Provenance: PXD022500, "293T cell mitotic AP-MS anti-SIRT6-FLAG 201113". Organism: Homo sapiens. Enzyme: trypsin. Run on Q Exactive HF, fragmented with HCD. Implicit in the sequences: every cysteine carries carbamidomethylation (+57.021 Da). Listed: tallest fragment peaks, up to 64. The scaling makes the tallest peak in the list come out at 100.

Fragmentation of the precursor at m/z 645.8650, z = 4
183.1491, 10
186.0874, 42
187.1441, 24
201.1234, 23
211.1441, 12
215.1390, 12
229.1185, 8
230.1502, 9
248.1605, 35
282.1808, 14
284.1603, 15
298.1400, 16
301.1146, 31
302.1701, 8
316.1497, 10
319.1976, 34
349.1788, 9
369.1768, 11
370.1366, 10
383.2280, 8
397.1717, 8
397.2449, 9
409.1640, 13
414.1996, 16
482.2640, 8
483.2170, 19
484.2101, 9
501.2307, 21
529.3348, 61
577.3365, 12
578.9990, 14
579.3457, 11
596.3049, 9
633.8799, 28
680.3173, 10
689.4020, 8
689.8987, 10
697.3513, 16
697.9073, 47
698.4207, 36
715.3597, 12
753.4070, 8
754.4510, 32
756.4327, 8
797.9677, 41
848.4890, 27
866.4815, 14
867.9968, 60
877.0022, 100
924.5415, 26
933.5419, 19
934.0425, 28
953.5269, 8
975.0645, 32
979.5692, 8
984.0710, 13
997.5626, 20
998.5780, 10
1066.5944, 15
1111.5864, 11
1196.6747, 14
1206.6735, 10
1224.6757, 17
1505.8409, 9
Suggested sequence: NADLSITLGTSLQIRPSGNLPLATK 99%
Molecular formula: C112H194N32O37
Calculated monoisotopic mass: 2579.4283 Da
Backbone bonds with an ion: 17 of 24
From protein: NAD-dependent protein deacylase sirtuin-6 (SIRT6, Q8N6T7)
Species: Homo sapiens
Order taken from the database: N1-A2, P16-L20, P21-L22, T24-K25
Labelled peaks: 183.1491 is internal LP-CO; 186.0874 is b(2); 187.1441 is internal IT-CO; 201.1234 is internal LS; 211.1441 is internal LP; 215.1390 is internal IT; 229.1185 is internal DL; 230.1502 is y(2)-H2O; 248.1605 is y(2); 282.1808 is internal PLA; 298.1400 is internal DLS-H2O; 301.1146 is b(3); 302.1701 is y(3)-NH3; 316.1497 is internal DLS; 319.1976 is y(3); 383.2280 is internal PLAT; 397.1717 is b(4)-NH3; 414.1996 is b(4); 483.2170 is b(5)-H2O; 501.2307 is b(5); 529.3348 is y(5); 577.3365 is y(11)^2; 596.3049 is b(6)-H2O; 633.8799 is y(12)^2; 689.4020 is y(13)-NH3^2; 689.8987 is y(13)-NH3^2 13C; 697.3513 is b(7)-H2O; 697.9073 is y(13)^2; 715.3597 is b(7); 754.4510 is y(14)^2; 797.9677 is y(15)^2; 848.4890 is y(16)^2; 867.9968 is y(17)-H2O^2; 877.0022 is y(17)^2; 924.5415 is y(18)-H2O^2; 933.5419 is y(18)^2; 934.0425 is y(18)^2 13C; 975.0645 is y(19)-H2O^2; 984.0710 is y(19)^2; 997.5626 is y(10)